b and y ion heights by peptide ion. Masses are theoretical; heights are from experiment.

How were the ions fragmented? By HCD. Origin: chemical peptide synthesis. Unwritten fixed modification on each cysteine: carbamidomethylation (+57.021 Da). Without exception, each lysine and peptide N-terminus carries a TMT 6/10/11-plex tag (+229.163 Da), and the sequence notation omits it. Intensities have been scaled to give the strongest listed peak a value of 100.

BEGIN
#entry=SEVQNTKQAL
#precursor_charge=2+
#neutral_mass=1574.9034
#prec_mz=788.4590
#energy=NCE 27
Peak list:
- productMz:317.202 height:10 ann:b1
- productMz:446.245 height:24 ann:b2
- productMz:545.313 height:20 ann:b3
- productMz:623.364 height:35 ann:b7 2+
- productMz:673.372 height:20 ann:b4
- productMz:687.393 height:59 ann:b8 2+
- productMz:688.456 height:7 ann:y4
- productMz:722.912 height:100 ann:b9 2+
- productMz:888.462 height:7 ann:b6
- productMz:903.546 height:15 ann:y6
- productMz:1031.605 height:12 ann:y7
- productMz:1130.673 height:12 ann:y8
- productMz:1259.716 height:6 ann:y9
END

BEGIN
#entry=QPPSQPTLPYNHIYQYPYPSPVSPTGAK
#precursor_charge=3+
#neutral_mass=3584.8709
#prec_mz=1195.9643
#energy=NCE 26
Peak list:
- productMz:358.229 height:75 ann:b1
- productMz:376.276 height:8 ann:y1
- productMz:585.340 height:17 ann:y10 2+
- productMz:702.435 height:17 ann:y5
- productMz:715.398 height:25 ann:y12 2+
- productMz:767.425 height:17 ann:b5
- productMz:789.467 height:17 ann:y6
- productMz:795.417 height:50 ann:b12 2+
- productMz:796.930 height:17 ann:y13 2+
- productMz:851.959 height:58 ann:b13 2+
- productMz:933.491 height:33 ann:b14 2+
- productMz:985.588 height:17 ann:y8
- productMz:997.520 height:67 ann:b15 2+
- productMz:999.033 height:8 ann:y16 2+
- productMz:1079.052 height:100 ann:b16 2+
- productMz:1169.673 height:50 ann:y10
- productMz:1209.110 height:25 ann:b18 2+
- productMz:1254.642 height:8 ann:y20 2+
- productMz:1429.789 height:58 ann:y12
- productMz:1592.852 height:8 ann:y13
- productMz:1614.832 height:8 ann:y27 2+
END

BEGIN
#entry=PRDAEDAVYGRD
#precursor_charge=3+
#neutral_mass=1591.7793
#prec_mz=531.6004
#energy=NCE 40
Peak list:
- productMz:134.045 height:4 ann:y1
- productMz:242.166 height:9 ann:b2 2+
- productMz:290.146 height:3 ann:y2
- productMz:299.679 height:44 ann:b3 2+
- productMz:335.198 height:3 ann:b4 2+
- productMz:347.167 height:18 ann:y3
- productMz:399.719 height:12 ann:b5 2+
- productMz:457.232 height:100 ann:b6 2+
- productMz:492.751 height:43 ann:b7 2+
- productMz:510.231 height:48 ann:y4
- productMz:542.285 height:23 ann:b8 2+
- productMz:609.299 height:18 ann:y5
- productMz:680.336 height:54 ann:y6
- productMz:795.363 height:17 ann:y7
- productMz:798.431 height:6 ann:b5
- productMz:913.458 height:12 ann:b6
- productMz:924.406 height:3 ann:y8
- productMz:984.495 height:12 ann:b7
- productMz:995.443 height:10 ann:y9
- productMz:1083.563 height:3 ann:b8
- productMz:1110.470 height:3 ann:y10
END

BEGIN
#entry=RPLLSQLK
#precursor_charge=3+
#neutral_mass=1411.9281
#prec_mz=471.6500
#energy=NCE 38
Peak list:
- productMz:193.639 height:8 ann:b1 2+
- productMz:245.184 height:2 ann:y2 2+
- productMz:298.708 height:12 ann:b3 2+
- productMz:355.250 height:10 ann:b4 2+
- productMz:376.276 height:100 ann:y1
- productMz:386.271 height:17 ann:b1
- productMz:398.766 height:20 ann:b5 2+
- productMz:462.795 height:38 ann:b6 2+
- productMz:489.360 height:78 ann:y2
- productMz:514.339 height:3 ann:y7 2+
- productMz:519.337 height:10 ann:b7 2+
- productMz:596.408 height:9 ann:b3
- productMz:617.418 height:21 ann:y3
- productMz:704.450 height:41 ann:y4
- productMz:709.492 height:5 ann:b4
- productMz:796.524 height:6 ann:b5
- productMz:817.534 height:8 ann:y5
- productMz:924.583 height:13 ann:b6
- productMz:1027.671 height:6 ann:y7
- productMz:1037.667 height:3 ann:b7
END

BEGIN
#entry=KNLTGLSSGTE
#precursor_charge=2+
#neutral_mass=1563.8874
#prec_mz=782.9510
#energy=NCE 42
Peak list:
- productMz:148.060 height:30 ann:y1
- productMz:249.108 height:20 ann:y2
- productMz:306.130 height:2 ann:y3
- productMz:486.816 height:100 ann:b5 2+
- productMz:543.358 height:33 ann:b6 2+
- productMz:586.874 height:21 ann:b7 2+
- productMz:587.428 height:13 ann:b1
- productMz:630.390 height:4 ann:b8 2+
- productMz:658.901 height:4 ann:b9 2+
- productMz:701.471 height:25 ann:b2
- productMz:814.555 height:9 ann:b3
- productMz:915.603 height:8 ann:b4
- productMz:972.624 height:16 ann:b5
- productMz:1085.708 height:3 ann:b6
- productMz:1172.740 height:2 ann:b7
END

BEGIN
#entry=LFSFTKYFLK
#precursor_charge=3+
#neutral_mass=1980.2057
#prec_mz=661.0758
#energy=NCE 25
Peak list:
- productMz:343.254 height:57 ann:b1
- productMz:376.276 height:31 ann:y1
- productMz:489.360 height:31 ann:y2
- productMz:490.323 height:14 ann:b2
- productMz:577.355 height:10 ann:b3
- productMz:578.878 height:14 ann:y5 2+
- productMz:591.868 height:63 ann:b6 2+
- productMz:629.402 height:20 ann:y6 2+
- productMz:636.428 height:33 ann:y3
- productMz:673.400 height:55 ann:b7 2+
- productMz:702.936 height:18 ann:y7 2+
- productMz:746.452 height:41 ann:y8 2+
- productMz:746.934 height:81 ann:b8 2+
- productMz:799.492 height:30 ann:y4
- productMz:803.476 height:51 ann:b9 2+
- productMz:819.987 height:100 ann:y9 2+
- productMz:825.471 height:5 ann:b5
END

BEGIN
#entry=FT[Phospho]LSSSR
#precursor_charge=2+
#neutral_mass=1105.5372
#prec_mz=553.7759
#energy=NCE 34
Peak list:
- productMz:175.119 height:58 ann:y1
- productMz:262.151 height:14 ann:y2
- productMz:349.183 height:15 ann:y3
- productMz:377.239 height:33 ann:b1
- productMz:436.215 height:30 ann:y4
- productMz:549.299 height:100 ann:y5
- productMz:558.253 height:13 ann:b2
- productMz:671.337 height:2 ann:b3
- productMz:758.369 height:3 ann:b4
END

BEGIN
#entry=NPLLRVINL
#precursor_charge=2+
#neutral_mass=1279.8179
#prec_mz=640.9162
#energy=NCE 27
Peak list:
- productMz:246.145 height:18 ann:y2
- productMz:344.213 height:100 ann:b1
- productMz:359.229 height:3 ann:y3
- productMz:412.271 height:16 ann:b5 2+
- productMz:461.805 height:5 ann:b6 2+
- productMz:518.347 height:19 ann:b7 2+
- productMz:554.350 height:13 ann:b3
- productMz:575.369 height:39 ann:b8 2+
- productMz:667.434 height:9 ann:b4
- productMz:727.482 height:3 ann:y6
- productMz:937.619 height:48 ann:y8
END

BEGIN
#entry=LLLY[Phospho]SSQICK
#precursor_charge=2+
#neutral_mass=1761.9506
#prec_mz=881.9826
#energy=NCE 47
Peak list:
- productMz:343.254 height:100 ann:b1
- productMz:376.276 height:28 ann:y1
- productMz:456.338 height:64 ann:b2
- productMz:536.306 height:25 ann:y2
- productMz:569.422 height:31 ann:b3
- productMz:649.390 height:9 ann:y3
- productMz:777.449 height:2 ann:y4
- productMz:812.452 height:6 ann:b4
- productMz:864.481 height:3 ann:y5
- productMz:899.484 height:2 ann:b5
- productMz:951.513 height:3 ann:y6
- productMz:1114.575 height:2 ann:b7
END

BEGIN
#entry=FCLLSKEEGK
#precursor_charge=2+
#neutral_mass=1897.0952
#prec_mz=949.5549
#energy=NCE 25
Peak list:
- productMz:376.276 height:34 ann:y1
- productMz:377.239 height:50 ann:b1
- productMz:433.297 height:100 ann:y2
- productMz:562.340 height:54 ann:y3
- productMz:604.367 height:29 ann:b6 2+
- productMz:650.353 height:33 ann:b3
- productMz:691.382 height:33 ann:y4
- productMz:733.410 height:31 ann:b8 2+
- productMz:761.439 height:40 ann:y9 2+
- productMz:763.437 height:71 ann:b4
- productMz:1048.640 height:26 ann:y5
- productMz:1135.672 height:80 ann:y6
- productMz:1248.756 height:26 ann:y7
- productMz:1336.770 height:40 ann:b7
- productMz:1465.812 height:64 ann:b8
- productMz:1521.871 height:33 ann:y9
- productMz:1522.834 height:29 ann:b9
END

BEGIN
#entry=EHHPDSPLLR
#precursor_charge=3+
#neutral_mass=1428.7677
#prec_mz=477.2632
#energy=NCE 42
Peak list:
- productMz:175.119 height:36 ann:y1
- productMz:249.674 height:3 ann:y4 2+
- productMz:288.203 height:4 ann:y2
- productMz:317.169 height:4 ann:b3 2+
- productMz:359.213 height:91 ann:b1
- productMz:399.229 height:3 ann:y7 2+
- productMz:401.287 height:4 ann:y3
- productMz:423.209 height:3 ann:b5 2+
- productMz:466.725 height:4 ann:b6 2+
- productMz:496.272 height:100 ann:b2
- productMz:498.340 height:19 ann:y4
- productMz:585.372 height:71 ann:y5
- productMz:633.331 height:10 ann:b3
- productMz:700.399 height:29 ann:y6
- productMz:797.452 height:27 ann:y7
END

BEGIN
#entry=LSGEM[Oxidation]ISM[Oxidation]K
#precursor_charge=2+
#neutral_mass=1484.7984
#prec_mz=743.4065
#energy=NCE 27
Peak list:
- productMz:343.254 height:100 ann:b1
- productMz:376.276 height:47 ann:y1
- productMz:430.286 height:35 ann:b2
- productMz:487.308 height:10 ann:b3
- productMz:523.311 height:14 ann:y2
- productMz:610.343 height:31 ann:y3
- productMz:616.350 height:37 ann:b4
- productMz:723.427 height:11 ann:y4
- productMz:763.386 height:13 ann:b5
- productMz:870.463 height:12 ann:y5
- productMz:876.470 height:14 ann:b6
- productMz:963.502 height:7 ann:b7
- productMz:1056.527 height:7 ann:y7
- productMz:1110.537 height:9 ann:b8
- productMz:1143.559 height:31 ann:y8
END

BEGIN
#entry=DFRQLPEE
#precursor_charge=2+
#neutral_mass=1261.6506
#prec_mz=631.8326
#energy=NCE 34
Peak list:
- productMz:148.060 height:5 ann:y1
- productMz:277.103 height:9 ann:y2
- productMz:345.197 height:65 ann:b1
- productMz:374.156 height:100 ann:y3
- productMz:388.716 height:48 ann:b4 2+
- productMz:445.258 height:43 ann:b5 2+
- productMz:487.240 height:7 ann:y4
- productMz:492.266 height:11 ann:b2
- productMz:493.785 height:19 ann:b6 2+
- productMz:558.306 height:53 ann:b7 2+
- productMz:615.298 height:1 ann:y5
- productMz:648.367 height:20 ann:b3
- productMz:771.400 height:7 ann:y6
- productMz:776.425 height:6 ann:b4
- productMz:889.509 height:9 ann:b5
- productMz:918.468 height:76 ann:y7
END